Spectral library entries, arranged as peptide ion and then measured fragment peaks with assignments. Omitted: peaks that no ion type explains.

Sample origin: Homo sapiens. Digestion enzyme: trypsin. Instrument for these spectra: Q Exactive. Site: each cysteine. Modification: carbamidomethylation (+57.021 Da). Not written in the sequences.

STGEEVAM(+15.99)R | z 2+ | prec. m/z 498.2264
pk 161.092 4 "a2+"
pk 171.076 2 "b2-H2O+"
pk 175.119 1 "y1+"
pk 189.088 2 "b2+"
pk 228.099 4 "b3-H2O+"
pk 393.191 8 "y3+"
pk 428.261 6 "y4-CH4SO+"
pk 492.262 11 "y4+"
pk 557.304 15 "y5-CH4SO+"
pk 621.305 19 "y5+"
pk 686.350 10 "y6-CH4SO+"
pk 743.370 100 "y7-CH4SO+"
pk 807.370 43 "y7+"
Estimated probability: 0.99

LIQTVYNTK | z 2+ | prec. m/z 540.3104
pk 129.103 2 "y1-H2O+"
pk 136.076 6 "Imm-Y"
pk 147.113 1 "y1+"
pk 173.129 1 "TV-CO internal"
pk 199.181 27 "a2+"
pk 201.124 2 "TV internal"
pk 216.098 2 "NT internal"
pk 227.176 6 "b2+"
pk 242.151 2 "IQ internal"
pk 248.161 6 "y2+"
pk 263.140 2 "y4++"
pk 278.114 3 "YN internal"
pk 345.178 6 "y3-NH3+"
pk 355.235 2 "b3+"
pk 362.204 16 "y3+"
pk 379.163 4 "YNT internal"
pk 418.219 22 "y7-H2O++"
pk 478.231 4 "TVYN internal"
pk 508.241 7 "y4-NH3+"
pk 525.268 61 "y4+"
pk 624.337 52 "y5+"
pk 707.370 9 "y6-H2O+"
pk 725.384 82 "y6+"
pk 836.417 100 "y7-NH3+"
pk 853.443 73 "y7+"
Estimated probability: 0.99

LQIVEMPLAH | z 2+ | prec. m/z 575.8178
pk 156.077 12 "y1+"
pk 185.129 2 "LA internal"
pk 201.123 3 "VE-CO internal"
pk 225.124 16 "b2-NH3+"
pk 227.114 16 "y2+"
pk 229.121 4 "VE internal"
pk 242.150 65 "b2+"
pk 282.182 15 "PLA internal"
pk 340.196 5 "y3+"
pk 355.235 10 "b3+"
pk 413.220 7 "MPLA internal"
pk 437.251 100 "y4+"
pk 568.296 21 "y5+"
pk 796.405 49 "y7+"
Estimated probability: 0.99